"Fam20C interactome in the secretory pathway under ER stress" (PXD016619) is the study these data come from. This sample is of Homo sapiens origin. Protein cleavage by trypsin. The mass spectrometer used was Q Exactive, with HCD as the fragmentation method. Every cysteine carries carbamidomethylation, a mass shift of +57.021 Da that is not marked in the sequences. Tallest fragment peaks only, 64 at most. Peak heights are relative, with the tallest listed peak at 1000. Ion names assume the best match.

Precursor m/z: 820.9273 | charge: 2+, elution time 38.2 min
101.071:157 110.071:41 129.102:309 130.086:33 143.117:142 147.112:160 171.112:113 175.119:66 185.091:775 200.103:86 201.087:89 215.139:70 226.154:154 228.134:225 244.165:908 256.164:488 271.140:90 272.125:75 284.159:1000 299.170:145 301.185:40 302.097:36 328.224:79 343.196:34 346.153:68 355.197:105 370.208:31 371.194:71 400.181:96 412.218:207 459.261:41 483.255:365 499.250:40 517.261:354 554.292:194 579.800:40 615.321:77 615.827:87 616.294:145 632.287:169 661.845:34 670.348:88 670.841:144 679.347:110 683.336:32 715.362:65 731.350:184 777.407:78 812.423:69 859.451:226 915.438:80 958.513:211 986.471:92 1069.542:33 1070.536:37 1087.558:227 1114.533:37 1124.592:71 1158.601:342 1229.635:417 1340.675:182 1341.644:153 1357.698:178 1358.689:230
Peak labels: imm(Q) (101.071) | y1-H2O (129.102) | y1-NH3 (130.086) | AV-CO internal (143.117) | y1 (147.112) | AV internal (171.112) | b2 (185.091) | QA internal (200.103) | AE internal (201.087) | y2-H2O (226.154) | VQ internal (228.134) | y2 (244.165) | a3 (256.164) | QAA internal (271.140) | AAE internal (272.125) | b3 (284.159) | AVQ internal (299.170) | KVD internal (343.196) | y3-H2O (355.197) | AVQA internal (370.208) | AAEV internal (371.194) | QAAE internal (400.181) | b4 (412.218) | b5 (483.255) | y5-H2O (499.250) | y5 (517.261) | b6 (554.292) | y11 2+ (579.800) | y12 2+ (615.321) | y12 2+ 13C (615.827) | y6 (632.287) | y13-H2O 2+ (670.348) | y13-NH3 2+ (670.841) | y13 2+ (679.347) | b7 (683.336) | y7 (731.350) | y8 (859.451) | y9 (958.513) | y10-H2O (1069.542) | y10-NH3 (1070.536) | y10 (1087.558) | b11 (1124.592) | y11 (1158.601) | y12 (1229.635) | y13-NH3 (1340.675) | y13 (1357.698)
Candidate: [Acetyl]-AAVQAAEVKVDGSEPK - 99%
PTMs: acetylation on the N-terminus
Explained intensity: 87%
Cleavages seen: 12 of 15